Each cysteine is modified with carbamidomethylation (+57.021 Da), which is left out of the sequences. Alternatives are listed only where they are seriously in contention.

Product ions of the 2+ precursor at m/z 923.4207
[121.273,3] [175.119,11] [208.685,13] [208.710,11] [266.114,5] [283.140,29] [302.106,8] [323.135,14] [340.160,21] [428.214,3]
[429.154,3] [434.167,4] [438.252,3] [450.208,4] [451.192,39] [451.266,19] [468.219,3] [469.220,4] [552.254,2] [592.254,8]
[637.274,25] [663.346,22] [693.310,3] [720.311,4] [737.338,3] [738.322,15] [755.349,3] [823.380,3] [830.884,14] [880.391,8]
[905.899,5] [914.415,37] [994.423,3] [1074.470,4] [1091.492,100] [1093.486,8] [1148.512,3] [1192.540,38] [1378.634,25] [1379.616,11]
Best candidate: QGPGQWTPNGCPDYLR [secure, 99%]
PTMs: only the fixed ones; Formula: C80H116N24O25S; Calculated monoisotopic mass: 1844.8264 Da; Mass error: +0.2 ppm; Explained intensity: 83%; From protein: Aldo/keto reductase (BSQ49_00595, A0A3Q8C8E5); Location: 91-106; Organism: Liquorilactobacillus hordei; Observed mass: 1844.827 Da
Fragment assignments: 175.119 is y1 | 451.266 is y3 | 663.346 is y5 | 823.380 is y6 | 880.391 is y7 | 1091.492 is y9 | 1192.540 is y10 | 1378.634 is y11 | 830.884 is y14++ | 283.140 is b3 | 340.160 is b4 | 468.219 is b5 | 755.349 is b7 | 1074.470 is y9-NH3 | 266.114 is b3-NH3 | 323.135 is b4-NH3 | 450.208 is b5-H2O | 451.192 is b5-NH3 | 637.274 is b6-NH3 | 737.338 is b7-H2O | 738.322 is b7-NH3 | 914.415 is precursor-H2O++ | 429.154 is int PNGC | 469.220 is int PGQW

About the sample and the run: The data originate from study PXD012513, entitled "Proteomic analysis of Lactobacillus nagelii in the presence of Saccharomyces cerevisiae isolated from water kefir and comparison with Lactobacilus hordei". The sample: organism: Liquorilactobacillus hordei; strain: TMW 1.1822; material: whole culture cells; treatment: none (single culture); time: 10 hour; medium: water kefir medium. Enzyme used for proteolysis: trypsin. Fragment spectra were generated by HCD and measured on Q Exactive HF.